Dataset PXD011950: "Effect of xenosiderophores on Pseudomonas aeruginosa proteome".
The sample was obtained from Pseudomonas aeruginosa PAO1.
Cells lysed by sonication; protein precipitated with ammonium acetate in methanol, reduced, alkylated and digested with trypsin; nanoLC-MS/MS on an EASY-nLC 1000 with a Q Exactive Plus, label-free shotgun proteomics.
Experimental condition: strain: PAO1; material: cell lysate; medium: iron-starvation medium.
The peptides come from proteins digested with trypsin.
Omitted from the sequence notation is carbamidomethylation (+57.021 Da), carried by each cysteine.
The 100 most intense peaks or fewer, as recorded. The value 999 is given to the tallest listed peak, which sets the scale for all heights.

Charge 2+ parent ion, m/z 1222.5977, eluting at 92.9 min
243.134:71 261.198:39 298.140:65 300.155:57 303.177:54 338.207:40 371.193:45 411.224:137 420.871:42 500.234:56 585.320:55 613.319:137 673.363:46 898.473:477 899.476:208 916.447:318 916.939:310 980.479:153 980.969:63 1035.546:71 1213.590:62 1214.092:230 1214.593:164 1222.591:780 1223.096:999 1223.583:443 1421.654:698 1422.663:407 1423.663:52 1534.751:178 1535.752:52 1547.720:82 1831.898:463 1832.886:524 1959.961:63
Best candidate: ELLEGAPAELPCEHPQGALEQR - 90%
Modifications: only the fixed ones | Monoisotopic mass: 2443.1802 Da | Error: +0.3 ppm | Intensity explained: 56% | Backbone bonds with an ion: 9 of 21 | Protein match: Probable non-ribosomal peptide synthetase (PA2402, Q9I179) | Neutral mass: 2443.181 Da | Residues the ladder does not order: E1-L2, L3-E4, G5-A6, P7-E9, P11-E13, P15-Q16, G17-E20, Q21-R22
Peak labels:
- b2, 243.134
- internal PAE, 298.140
- internal LEG, 300.155
- y2, 303.177
- b3-18, 338.207
- internal LEQ, 371.193
- internal PAEL, 411.224
- b6, 613.319
- y6, 673.363
- y8, 898.473
- y8 iso1, 899.476
- y16^2+, 916.447
- y18^2+, 980.479
- y9, 1035.546
- precursor-18^2+, 1213.590
- precursor-17^2+, 1214.092
- precursor-17^2+ iso1, 1214.593
- y12, 1421.654
- y12 iso1, 1422.663
- y12 iso2, 1423.663
- y13, 1534.751
- y13 iso1, 1535.752
- y16, 1831.898
- y18, 1959.961